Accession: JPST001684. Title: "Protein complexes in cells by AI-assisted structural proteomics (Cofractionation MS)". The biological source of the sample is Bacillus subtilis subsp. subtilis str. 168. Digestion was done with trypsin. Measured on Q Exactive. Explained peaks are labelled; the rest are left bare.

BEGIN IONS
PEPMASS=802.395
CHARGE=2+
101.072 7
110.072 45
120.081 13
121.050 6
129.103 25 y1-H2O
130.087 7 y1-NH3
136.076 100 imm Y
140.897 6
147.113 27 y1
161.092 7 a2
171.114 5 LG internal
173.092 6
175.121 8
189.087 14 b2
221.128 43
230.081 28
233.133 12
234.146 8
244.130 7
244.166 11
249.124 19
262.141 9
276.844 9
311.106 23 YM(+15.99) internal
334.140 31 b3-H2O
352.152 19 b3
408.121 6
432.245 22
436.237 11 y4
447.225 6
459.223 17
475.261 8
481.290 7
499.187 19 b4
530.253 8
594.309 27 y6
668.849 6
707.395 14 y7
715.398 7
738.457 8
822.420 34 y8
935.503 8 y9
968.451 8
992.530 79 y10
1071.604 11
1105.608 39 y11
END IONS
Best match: TSYM(+15.99)LGIDIGTTSTK
Assignment confidence: 99%
Next best: none in contention
Monoisotopic mass: 1602.7811 Da
Bonds covered: 10 of 14
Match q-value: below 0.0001
Protein: Gluconokinase (gntK, P12011)
Position in protein: 2-16
Taxon: Bacillus subtilis